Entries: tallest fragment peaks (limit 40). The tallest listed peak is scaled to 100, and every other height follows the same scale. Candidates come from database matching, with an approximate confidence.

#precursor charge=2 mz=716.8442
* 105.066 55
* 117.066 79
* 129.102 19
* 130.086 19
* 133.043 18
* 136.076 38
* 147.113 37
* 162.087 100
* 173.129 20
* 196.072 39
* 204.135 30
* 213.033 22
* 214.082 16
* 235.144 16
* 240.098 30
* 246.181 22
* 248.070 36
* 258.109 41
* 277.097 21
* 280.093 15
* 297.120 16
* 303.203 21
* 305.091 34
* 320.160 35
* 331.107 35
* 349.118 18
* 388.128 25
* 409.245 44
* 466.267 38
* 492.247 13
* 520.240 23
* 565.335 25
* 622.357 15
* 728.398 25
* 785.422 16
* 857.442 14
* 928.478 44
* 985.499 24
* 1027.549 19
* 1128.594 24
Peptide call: (cam)-SC(cam)TVAEYGVYVK
Est. probability: 65%
Peak assignments:
117.066	a1
409.245	y3
928.478	y8
136.076	immonium Y
147.113	y1
320.160	int YGV
305.091	b2
388.128	b3-H2O
565.335	y5
728.398	y6
1128.594	y10
246.181	y2
277.097	a2
130.086	y1-NH3
129.102	y1-H2O
1027.549	y9
133.043	immonium C(cam)
857.442	y7

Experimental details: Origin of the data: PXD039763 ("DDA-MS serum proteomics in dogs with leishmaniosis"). Derived from Canis lupus familiaris. Conditions of this sample: material: serum; extract: SCX elution 100 mM NH4HCO3. For digestion, trypsin was used. Acquisition instrument: Q Exactive.